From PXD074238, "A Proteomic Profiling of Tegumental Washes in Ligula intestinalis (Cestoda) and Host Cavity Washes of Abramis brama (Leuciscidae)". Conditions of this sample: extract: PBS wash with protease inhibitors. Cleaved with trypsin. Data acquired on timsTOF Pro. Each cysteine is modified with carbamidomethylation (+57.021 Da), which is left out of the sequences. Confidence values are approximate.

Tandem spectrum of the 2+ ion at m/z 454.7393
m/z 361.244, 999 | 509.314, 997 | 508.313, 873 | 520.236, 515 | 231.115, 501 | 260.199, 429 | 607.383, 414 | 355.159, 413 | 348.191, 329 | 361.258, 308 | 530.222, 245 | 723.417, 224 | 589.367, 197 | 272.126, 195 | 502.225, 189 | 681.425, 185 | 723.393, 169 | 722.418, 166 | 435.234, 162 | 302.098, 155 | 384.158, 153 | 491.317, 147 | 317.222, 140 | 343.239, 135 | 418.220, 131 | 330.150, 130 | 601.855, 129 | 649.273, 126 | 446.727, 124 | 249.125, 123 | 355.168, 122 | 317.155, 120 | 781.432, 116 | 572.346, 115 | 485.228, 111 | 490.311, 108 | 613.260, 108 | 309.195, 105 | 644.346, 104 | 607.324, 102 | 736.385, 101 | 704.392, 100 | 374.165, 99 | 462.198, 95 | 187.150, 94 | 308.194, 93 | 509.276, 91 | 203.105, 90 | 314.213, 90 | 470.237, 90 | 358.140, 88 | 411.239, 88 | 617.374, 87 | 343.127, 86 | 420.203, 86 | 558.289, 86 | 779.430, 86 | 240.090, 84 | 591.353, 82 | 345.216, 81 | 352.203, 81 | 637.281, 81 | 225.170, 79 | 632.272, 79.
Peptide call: EGDVFTLK [strong]
Modifications: none; Calculated mass: 907.4651 Da; Error: -1.2 ppm; Share of listed intensity explained: 35%; Cleavages seen: 6 of 7; Neutral mass: 907.464 Da
Matched peaks:
y2: 260.199
int(GDV): 272.126
b3: 302.098
y3-H2O: 343.239
int(VFT): 348.191
y3: 361.244
y4: 508.313
b5-H2O: 530.222
y5-H2O: 589.367
y5: 607.383
y6-H2O: 704.392
y6: 722.418
y7: 779.430